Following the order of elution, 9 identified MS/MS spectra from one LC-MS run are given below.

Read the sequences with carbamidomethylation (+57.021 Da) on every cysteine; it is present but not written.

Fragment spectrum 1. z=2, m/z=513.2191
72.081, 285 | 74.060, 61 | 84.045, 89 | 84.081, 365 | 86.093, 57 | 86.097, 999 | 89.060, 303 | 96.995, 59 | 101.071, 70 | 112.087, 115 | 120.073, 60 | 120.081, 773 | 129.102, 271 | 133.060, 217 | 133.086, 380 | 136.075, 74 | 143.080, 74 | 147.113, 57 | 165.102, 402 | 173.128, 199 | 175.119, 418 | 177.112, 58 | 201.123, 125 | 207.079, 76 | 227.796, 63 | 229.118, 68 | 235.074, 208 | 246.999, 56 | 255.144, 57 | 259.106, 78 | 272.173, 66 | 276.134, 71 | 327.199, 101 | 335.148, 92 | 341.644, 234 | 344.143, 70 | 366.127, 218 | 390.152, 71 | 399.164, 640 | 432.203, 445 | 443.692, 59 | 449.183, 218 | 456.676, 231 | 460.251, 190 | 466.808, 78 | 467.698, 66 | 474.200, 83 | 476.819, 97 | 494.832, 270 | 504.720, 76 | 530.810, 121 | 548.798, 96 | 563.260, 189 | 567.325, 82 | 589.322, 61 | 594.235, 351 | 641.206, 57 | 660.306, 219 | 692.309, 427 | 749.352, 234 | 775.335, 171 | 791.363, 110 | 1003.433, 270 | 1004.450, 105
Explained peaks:
y1 175.119
y2 272.173
y3 432.203
y5 660.306
y6 775.335
y7 2+ 456.676
b3 366.127
b5 594.235
y2-NH3 255.144
internal DLD 344.143
Imm-L/I 86.097
Imm-R-NH3 112.087
Putative peptide: LDDLDCPR + a sodium ion in place of a proton (+21.982 Da) (site open) - strong

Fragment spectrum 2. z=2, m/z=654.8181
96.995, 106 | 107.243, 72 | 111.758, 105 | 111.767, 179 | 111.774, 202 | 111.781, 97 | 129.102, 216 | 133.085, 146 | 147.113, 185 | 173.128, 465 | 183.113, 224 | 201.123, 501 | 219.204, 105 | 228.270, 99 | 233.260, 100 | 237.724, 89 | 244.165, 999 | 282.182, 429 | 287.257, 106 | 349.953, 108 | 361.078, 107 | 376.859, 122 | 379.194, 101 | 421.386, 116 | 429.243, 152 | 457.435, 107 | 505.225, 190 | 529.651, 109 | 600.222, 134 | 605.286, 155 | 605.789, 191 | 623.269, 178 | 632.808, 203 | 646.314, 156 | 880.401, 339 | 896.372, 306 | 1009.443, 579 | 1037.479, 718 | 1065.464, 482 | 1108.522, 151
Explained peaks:
y1 147.113
y2 244.165
y4 429.243
y8 896.372
y9 1009.443
y9 2+ 505.225
y10 1108.522
y11 2+ 605.286
b2 201.123
b8 880.401
b10 1065.464
y1-H2O 129.102
b2-H2O 183.113
b3-H2O 282.182
a2 173.128
a10 1037.479
prec-NH3 2+ 646.314
y11 2+ isotope 605.789
Putative peptide: VTVLDTNDNAPK, carrying a sodium ion in place of a proton (+21.982 Da) at an undetermined site - strong

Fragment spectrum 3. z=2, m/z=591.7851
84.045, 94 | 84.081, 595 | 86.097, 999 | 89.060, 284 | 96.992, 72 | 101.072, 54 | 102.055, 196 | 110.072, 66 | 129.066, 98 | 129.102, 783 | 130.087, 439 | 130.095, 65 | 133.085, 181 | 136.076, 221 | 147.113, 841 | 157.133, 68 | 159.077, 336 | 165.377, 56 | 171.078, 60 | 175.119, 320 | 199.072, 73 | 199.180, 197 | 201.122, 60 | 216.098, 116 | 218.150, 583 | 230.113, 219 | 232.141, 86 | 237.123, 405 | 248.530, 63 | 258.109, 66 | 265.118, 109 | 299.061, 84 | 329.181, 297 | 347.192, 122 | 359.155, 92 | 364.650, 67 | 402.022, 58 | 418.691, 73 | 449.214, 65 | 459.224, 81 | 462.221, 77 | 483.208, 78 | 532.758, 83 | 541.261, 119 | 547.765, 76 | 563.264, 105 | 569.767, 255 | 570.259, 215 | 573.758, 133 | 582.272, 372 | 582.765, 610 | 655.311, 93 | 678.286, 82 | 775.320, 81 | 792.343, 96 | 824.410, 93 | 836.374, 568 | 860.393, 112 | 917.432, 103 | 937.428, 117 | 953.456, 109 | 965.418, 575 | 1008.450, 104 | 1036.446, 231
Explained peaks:
y1 147.113
y2 218.150
y3 347.192
y8 824.410
y9 953.456
y11 2+ 541.261
b2 159.077
b3 230.113
b4 359.155
b9 836.374
b10 965.418
b11 1036.446
y1-H2O 129.102
y1-NH3 130.087
y2-NH3 201.122
y3-H2O 329.181
a10 937.428
internal GA-CO 101.072
internal GA 129.066
internal GAE 258.109
Imm-E-H2O 84.045
Imm-K-NH3 84.081
Imm-L/I 86.097
Imm-E 102.055
Putative peptide: TGAEGAVLDEAK and a sodium ion in place of a proton (+21.982 Da), position not fixed by the fragments - strong

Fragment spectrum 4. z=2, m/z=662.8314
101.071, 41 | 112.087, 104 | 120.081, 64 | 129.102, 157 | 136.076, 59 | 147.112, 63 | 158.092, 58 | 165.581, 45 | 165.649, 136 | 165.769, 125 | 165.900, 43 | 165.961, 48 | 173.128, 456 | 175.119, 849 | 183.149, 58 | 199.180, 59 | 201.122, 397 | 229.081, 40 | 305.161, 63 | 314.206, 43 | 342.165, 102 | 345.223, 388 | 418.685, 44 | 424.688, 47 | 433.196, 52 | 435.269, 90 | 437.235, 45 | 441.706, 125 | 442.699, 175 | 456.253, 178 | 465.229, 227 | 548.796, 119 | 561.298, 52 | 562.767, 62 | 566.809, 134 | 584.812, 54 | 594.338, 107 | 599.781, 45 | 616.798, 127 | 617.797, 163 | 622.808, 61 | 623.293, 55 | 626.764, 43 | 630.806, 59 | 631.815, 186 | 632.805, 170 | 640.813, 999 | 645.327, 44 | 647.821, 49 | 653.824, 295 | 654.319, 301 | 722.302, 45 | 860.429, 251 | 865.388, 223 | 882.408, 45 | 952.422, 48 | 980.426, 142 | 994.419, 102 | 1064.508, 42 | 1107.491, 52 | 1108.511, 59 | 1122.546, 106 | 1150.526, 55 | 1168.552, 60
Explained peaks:
y1 175.119
y3 345.223
y5 561.298
y8 860.429
y10 2+ 562.767
b2 201.122
b3 314.206
b4 465.229
b9 980.426
b11 1150.526
y1-NH3 158.092
y4-H2O 456.253
y9-NH3 994.419
y10-NH3 1107.491
a2 173.128
a4 437.235
a11 1122.546
prec-H2O 2+ 653.824
prec-NH3 2+ 654.319
Imm-R-NH3 112.087
Putative peptide: TVIEPMASEGLR with a sodium ion in place of a proton (+21.982 Da); the site is not settled - strong

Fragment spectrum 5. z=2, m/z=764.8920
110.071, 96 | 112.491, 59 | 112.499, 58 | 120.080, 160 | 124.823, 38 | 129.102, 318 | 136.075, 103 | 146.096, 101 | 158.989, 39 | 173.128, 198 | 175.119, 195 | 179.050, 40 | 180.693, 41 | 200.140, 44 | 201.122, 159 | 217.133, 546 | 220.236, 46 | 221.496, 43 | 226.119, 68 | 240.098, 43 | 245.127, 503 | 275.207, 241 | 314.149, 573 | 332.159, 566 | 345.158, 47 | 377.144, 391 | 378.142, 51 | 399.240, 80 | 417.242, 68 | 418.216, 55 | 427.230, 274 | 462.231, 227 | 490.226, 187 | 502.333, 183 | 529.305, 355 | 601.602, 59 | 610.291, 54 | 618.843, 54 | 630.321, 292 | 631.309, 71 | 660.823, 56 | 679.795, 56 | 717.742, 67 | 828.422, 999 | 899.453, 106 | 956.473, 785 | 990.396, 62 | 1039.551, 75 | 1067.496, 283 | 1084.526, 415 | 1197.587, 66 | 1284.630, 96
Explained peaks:
y1 175.119
y5 529.305
y8 828.422
y9 899.453
y10 956.473
y11 1084.526
b2 245.127
b3 332.159
b6 630.321
y11-NH3 1067.496
b3-H2O 314.149
b4-H2O 427.230
a2 217.133
internal SI-CO 173.128
internal SI 201.122
internal GAP 226.119
Imm-F 120.080
Putative peptide: [Delta:H(2)C(2)]-AFSIQGAPSDSGPLR - strong
Calculated monoisotopic mass: 1527.7682 Da; Order not fixed by the main ion series: A1-F2, P8-D10, S11-L14

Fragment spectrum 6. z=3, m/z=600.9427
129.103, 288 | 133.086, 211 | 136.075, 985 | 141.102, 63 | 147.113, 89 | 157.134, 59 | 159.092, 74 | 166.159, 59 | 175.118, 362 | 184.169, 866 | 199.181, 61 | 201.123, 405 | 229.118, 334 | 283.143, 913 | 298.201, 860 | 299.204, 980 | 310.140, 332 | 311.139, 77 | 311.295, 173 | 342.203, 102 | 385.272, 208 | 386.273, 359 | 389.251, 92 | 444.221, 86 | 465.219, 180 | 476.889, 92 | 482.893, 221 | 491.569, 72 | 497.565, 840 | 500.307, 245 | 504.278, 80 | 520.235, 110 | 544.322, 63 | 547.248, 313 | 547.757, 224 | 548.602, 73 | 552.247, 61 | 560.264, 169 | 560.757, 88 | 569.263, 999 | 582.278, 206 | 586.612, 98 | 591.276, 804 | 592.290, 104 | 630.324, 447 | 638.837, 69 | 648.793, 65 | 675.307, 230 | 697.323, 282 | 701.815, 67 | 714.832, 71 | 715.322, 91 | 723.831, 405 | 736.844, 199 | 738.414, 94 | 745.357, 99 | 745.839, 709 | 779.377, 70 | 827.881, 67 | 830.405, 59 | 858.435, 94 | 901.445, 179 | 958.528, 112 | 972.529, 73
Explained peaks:
y1 175.118
y3 389.251
y4 504.278
y10 2+ 591.276
y11 2+ 648.793
y12 2+ 697.323
y13 2+ 745.839
y13 3+ 497.565
b2 311.139
y10-H2O 2+ 582.278
y13-H2O 2+ 736.844
a2 283.143
internal PPD 310.140
Imm-Y 136.075
Putative peptide: FYPPDPAQLTEDITR with a calcium ion in place of two protons (+37.947 Da) (unlocalised) - strong

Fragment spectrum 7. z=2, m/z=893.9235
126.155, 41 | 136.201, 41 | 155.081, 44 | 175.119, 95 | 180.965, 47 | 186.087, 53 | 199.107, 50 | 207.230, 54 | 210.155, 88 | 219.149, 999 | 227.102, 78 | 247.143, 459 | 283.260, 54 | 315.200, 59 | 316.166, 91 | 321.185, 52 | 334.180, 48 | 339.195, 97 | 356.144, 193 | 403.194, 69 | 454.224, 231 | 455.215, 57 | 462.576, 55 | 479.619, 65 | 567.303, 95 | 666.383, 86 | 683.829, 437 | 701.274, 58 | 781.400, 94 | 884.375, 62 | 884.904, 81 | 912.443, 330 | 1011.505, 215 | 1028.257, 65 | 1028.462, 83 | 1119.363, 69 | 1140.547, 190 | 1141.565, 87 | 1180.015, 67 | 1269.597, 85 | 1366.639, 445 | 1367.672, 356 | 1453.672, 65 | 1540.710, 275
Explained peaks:
y2 210.155
y3 339.195
y4 454.224
y5 567.303
y6 666.383
y7 781.400
y8 912.443
y9 1011.505
y10 1140.547
y11 1269.597
y12 1366.639
y12 2+ 683.829
y13 1453.672
y14 1540.710
b2 247.143
b3 334.180
y3-H2O 321.185
b3-H2O 316.166
b4-H2O 403.194
a2 219.149
internal PE-CO 199.107
internal PE 227.102
internal PEE 356.144
internal PEEV 455.215
internal PEEVMD 701.274
Putative peptide: FVSSPEEVMDVIDEGK[Label:13C(6)] - very strong
Molecular formula: C71[13C]6H121N17O29S; Calculated monoisotopic mass: 1785.8438 Da; Order not fixed by the main ion series: F1-V2, G15-K16

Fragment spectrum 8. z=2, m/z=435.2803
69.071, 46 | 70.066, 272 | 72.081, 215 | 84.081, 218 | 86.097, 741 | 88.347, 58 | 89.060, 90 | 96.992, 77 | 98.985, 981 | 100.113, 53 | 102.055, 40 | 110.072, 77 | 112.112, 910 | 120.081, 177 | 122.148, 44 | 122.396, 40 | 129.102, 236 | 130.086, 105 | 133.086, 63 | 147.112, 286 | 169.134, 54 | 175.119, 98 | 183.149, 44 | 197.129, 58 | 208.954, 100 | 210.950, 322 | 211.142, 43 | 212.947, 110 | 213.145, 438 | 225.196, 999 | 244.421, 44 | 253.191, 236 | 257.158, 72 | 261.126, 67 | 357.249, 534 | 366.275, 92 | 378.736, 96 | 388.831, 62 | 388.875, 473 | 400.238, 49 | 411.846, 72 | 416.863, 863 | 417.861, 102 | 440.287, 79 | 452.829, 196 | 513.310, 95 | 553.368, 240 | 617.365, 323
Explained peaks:
y1 147.112
y3 357.249
y5 617.365
b2 253.191
b3 366.275
b4 513.310
y1-H2O 129.102
y1-NH3 130.086
y4-CH4SO 440.287
y5-CH4SO 553.368
a1 112.112
a2 225.196
internal PL-CO 183.149
internal PL 211.142
internal LM[Oxidation] 261.126
Imm-P 70.066
Imm-K-NH3 84.081
Imm-L/I 86.097
Putative peptide: [Delta:H(2)C(2)]-LLLM[Oxidation]PLK - strong
Calculated monoisotopic mass: 868.5456 Da; Order not fixed by the main ion series: L1-L2, P5-L6

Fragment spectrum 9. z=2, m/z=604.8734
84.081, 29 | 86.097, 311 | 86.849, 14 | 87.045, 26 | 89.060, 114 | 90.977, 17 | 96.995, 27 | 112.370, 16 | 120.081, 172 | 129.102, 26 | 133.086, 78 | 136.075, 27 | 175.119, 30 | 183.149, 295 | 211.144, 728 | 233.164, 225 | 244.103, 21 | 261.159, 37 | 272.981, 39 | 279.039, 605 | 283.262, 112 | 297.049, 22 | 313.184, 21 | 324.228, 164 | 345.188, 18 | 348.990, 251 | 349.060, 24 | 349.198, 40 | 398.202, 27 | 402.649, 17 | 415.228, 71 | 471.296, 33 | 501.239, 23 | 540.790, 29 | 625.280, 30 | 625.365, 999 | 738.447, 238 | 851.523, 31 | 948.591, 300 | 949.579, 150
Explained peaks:
y1 175.119
y3 415.228
y5 625.365
y5 2+ 313.184
y6 738.447
y8 948.591
b2 261.159
b4 471.296
y3-NH3 398.202
a2 233.164
internal IP-CO 183.149
internal IP 211.144
internal IPL 324.228
Imm-L/I 86.097
Imm-F 120.081
Putative peptide: FIPLIPIPE[Methyl]R - strong
Molecular formula: C60H97N13O13; Calculated monoisotopic mass: 1207.7329 Da; Order not fixed by the main ion series: F1-I2, P3-L4, P6-I7, P8-E9

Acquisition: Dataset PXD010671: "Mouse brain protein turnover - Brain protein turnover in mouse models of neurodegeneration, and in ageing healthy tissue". The sample analysed here came from Mus musculus. The study combines metabolic labelling of live mice with heavy lysine (K6) and proteomic profiling to measure protein turnover and abundance in brain and spinal cord. Mouse models of neurodegeneration (TgCRND8, App NL-F knockin, SOD1-G93A) at presymptomatic and symptomatic ages are compared with age-matched wild-type mice, and ageing wild-type mice are also compared. Sample conditions: medium: heavy lysine (13C6-lysine) diet. Proteolysis was carried out with trypsin. Mass spectrometer Q Exactive, fragmentation HCD.